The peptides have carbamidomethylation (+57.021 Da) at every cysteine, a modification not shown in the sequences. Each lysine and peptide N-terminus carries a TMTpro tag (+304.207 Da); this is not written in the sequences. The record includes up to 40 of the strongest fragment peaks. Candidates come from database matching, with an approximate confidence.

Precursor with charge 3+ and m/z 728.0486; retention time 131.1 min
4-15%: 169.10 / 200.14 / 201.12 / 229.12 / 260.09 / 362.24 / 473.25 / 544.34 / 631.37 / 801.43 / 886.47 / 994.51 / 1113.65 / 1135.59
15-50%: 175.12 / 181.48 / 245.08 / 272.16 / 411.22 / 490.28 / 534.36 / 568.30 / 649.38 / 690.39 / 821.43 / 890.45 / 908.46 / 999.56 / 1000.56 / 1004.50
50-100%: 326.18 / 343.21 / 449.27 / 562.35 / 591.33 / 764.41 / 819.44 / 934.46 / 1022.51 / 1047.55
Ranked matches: {"GSISDGSNILDEVTFPAR": "99%"}
PTMs: only the fixed ones; Molecular formula: C88[13C]7H153N23[15N]2O33; Calculated monoisotopic mass: 2181.1238 Da; Matched intensity: 89%; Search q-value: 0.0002; Taxon: Mus musculus; Precursor neutral mass: 2181.124 Da; Residues the ladder does not order: P16-A17
Peak identities:
* 169.10 = int. PA
* 175.12 = y1
* 201.12 = int. SI
* 229.12 = int. LD
* 245.08 = int. DE
* 260.09 = int. SDG
* 326.18 = y3-NH3
* 343.21 = y3
* 362.24 = b1
* 449.27 = b2
* 473.25 = y4-NH3
* 490.28 = y4
* 534.36 = a3
* 544.34 = b3-H2O
* 562.35 = b3
* 591.33 = y5
* 631.37 = b4-H2O
* 649.38 = b4
* 690.39 = y6
* 764.41 = b5
* 801.43 = y7-H2O
* 819.44 = y7
* 821.43 = b6
* 890.45 = b7-H2O
* 908.46 = b7
* 934.46 = y8
* 994.51 = a8
* 1004.50 = b8-H2O
* 1022.51 = b8
* 1047.55 = y9
* 1135.59 = b9

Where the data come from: Species in the dataset: Homo sapiens and Mus musculus. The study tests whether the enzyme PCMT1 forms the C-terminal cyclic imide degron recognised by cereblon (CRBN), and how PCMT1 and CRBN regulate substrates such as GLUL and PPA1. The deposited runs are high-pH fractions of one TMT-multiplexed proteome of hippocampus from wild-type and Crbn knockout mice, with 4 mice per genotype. Proteolytic enzyme: trypsin. Spectra were recorded on Orbitrap Eclipse using HCD fragmentation.